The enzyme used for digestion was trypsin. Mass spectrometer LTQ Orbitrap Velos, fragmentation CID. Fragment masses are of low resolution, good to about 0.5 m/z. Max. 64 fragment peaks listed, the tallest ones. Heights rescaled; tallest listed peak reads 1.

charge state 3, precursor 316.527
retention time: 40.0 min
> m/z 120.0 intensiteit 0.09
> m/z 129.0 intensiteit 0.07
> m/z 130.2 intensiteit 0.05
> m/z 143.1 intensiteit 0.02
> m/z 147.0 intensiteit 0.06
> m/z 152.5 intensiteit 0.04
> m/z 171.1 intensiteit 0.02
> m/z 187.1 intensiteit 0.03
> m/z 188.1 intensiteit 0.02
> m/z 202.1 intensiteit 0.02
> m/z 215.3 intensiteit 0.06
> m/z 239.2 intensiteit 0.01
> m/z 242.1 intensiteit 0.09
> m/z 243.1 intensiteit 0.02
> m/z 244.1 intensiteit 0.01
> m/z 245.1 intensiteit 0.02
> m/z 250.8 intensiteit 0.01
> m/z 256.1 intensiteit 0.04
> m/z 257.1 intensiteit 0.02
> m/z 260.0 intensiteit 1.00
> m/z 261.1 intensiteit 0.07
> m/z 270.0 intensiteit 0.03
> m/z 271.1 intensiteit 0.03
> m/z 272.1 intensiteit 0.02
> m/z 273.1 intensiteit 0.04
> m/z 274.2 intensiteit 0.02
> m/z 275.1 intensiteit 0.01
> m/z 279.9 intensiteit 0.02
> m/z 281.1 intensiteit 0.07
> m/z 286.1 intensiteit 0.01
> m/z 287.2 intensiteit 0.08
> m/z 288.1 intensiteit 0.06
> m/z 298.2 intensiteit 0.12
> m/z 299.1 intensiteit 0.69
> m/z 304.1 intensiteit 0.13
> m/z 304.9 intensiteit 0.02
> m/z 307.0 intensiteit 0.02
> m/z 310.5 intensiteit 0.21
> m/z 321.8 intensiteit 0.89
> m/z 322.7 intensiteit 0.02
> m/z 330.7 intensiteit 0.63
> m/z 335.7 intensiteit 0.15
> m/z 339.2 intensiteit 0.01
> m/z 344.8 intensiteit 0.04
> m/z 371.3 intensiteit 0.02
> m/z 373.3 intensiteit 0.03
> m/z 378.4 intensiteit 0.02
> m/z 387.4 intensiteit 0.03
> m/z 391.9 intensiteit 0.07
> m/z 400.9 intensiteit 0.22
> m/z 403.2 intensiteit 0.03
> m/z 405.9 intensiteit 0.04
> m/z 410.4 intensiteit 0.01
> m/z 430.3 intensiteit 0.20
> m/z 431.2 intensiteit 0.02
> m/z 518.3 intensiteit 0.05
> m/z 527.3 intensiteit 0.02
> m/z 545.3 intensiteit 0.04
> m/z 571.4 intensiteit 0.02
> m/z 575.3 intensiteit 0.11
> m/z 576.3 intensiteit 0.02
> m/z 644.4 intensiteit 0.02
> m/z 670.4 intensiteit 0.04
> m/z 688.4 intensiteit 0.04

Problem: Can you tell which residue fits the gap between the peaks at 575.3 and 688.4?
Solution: The gap amounts to 113.1; the matching residue is leucine or isoleucine (L/I) at residue mass 113.1.

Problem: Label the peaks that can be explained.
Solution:
147.0,y1
373.3,y3
187.1,y3^2
430.3,y4
545.3,y5
273.1,y5^2
400.9,y7^2
304.1,b2
403.2,b3
518.3,b4
575.3,b5
688.4,b6
344.8,b6^2
129.0,y1-H2O
242.1,y2-H2O
287.2,b2-NH3
335.7,b6-H2O^2
260.0,b4^2 or y2
310.5,precursor-H2O^3
120.0,imm(F)
431.2,y4+i
576.3,b5+i

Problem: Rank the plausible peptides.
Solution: FRVDGILK (0.99)

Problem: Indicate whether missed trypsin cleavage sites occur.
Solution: 1: after R2.